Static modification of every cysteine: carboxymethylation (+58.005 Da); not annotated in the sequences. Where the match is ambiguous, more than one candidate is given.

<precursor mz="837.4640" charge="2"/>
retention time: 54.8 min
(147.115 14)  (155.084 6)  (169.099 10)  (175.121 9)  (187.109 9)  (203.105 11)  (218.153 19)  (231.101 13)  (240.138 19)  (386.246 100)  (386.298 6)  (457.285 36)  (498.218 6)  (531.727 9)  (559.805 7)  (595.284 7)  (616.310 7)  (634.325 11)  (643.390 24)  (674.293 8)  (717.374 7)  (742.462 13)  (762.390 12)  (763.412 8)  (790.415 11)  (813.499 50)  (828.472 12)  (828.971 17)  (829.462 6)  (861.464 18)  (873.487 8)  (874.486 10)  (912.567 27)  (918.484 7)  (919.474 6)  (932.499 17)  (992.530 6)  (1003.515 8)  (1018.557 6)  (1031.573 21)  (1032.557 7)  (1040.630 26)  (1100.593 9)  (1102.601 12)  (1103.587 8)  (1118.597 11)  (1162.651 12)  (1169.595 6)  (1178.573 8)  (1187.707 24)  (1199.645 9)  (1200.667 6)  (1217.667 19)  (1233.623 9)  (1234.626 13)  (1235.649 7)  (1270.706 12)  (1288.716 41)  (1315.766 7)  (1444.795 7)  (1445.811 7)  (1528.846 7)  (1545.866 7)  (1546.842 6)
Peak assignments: 147.115: y1, 218.153: y2, 386.246: y4, 457.285: y5, 643.390: y7, 742.462: y8, 813.499: y9, 912.567: y10, 1040.630: y11, 1187.707: y12, 1315.766: y13, 1444.795: y14, 1545.866: y15, 634.325: b5, 762.390: b6, 861.464: b7, 932.499: b8, 1031.573: b9, 1118.597: b10, 559.805: b10^2+, 1217.667: b11, 1288.716: b12, 1528.846: y15-17, 616.310: b5-18, 1100.593: b10-18, 1199.645: b11-18, 1200.667: b11-17, 1270.706: b12-18, 828.472: prec-18^2+, 828.971: prec-17^2+, 169.099: internal AP, 187.109: internal VS, 203.105: internal TE-28, 231.101: internal TE, 240.138: internal APA, 1445.811: y14 M+1
Best candidate: KTEQFQVAVSVAPAAK (very high, 99%)
Mods: none | Elemental formula: C75H124N20O23 | Theoretical neutral mass: 1672.9148 Da | Precursor mass error: -0.8 ppm | Share of listed intensity explained: 75% | Cleavages seen: 14 of 15 | Observed mass: 1672.913 Da | Order not fixed by the main ion series: P13-A14

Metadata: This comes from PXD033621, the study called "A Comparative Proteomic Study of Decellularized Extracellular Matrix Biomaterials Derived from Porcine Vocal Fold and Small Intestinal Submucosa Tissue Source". The sample originates from Sus scrofa. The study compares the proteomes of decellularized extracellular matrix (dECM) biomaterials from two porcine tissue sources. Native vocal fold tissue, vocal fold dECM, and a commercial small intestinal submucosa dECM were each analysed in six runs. Sample conditions: material: small intestinal submucosa; treatment: decellularized (commercial). Protein cleavage by trypsin. What were the spectra measured on? Orbitrap Fusion.